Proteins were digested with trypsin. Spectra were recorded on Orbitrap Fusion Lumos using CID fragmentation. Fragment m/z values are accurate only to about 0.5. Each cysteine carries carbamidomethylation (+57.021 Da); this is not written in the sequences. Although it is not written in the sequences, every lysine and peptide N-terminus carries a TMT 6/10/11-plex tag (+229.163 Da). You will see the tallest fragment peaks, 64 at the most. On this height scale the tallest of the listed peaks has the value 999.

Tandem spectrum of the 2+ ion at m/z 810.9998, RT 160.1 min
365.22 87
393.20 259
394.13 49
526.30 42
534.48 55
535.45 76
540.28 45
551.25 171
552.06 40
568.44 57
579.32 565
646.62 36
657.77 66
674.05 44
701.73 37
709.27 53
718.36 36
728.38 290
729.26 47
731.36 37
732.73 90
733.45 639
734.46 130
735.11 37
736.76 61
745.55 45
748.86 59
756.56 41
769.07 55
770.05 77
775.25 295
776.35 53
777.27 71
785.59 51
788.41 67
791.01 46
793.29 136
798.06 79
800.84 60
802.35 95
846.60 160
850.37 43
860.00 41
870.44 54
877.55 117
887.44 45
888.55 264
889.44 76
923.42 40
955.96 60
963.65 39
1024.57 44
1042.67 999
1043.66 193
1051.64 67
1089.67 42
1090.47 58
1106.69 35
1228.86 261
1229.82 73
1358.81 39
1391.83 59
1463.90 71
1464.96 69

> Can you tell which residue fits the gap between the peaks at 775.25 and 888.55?
The difference is 113.30, which corresponds to leucine or isoleucine (L/I), residue mass 113.08.

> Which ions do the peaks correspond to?
365.22 -> a1 | 393.20 -> b1 | 394.13 -> b1 13C | 551.25 -> a2 | 579.32 -> b2 | 728.38 -> b8(2+) | 733.45 -> y4 | 734.46 -> y4 13C | 775.25 -> b4 | 776.35 -> b4 13C | 846.60 -> y5 | 870.44 -> b5-H2O | 888.55 -> b5 | 889.44 -> b5 13C | 1042.67 -> y7 | 1043.66 -> y7 13C | 1228.86 -> y8 | 1229.82 -> y8 13C

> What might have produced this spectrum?
YWPVIPLKF [0.98]

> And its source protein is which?
Gem-associated protein 8 (GEMIN8, Q9NWZ8), residues 234 to 242.

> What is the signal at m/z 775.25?
m/z 775.25 is due to b4, that is, the first 4 residues (YWPV), charge 1+.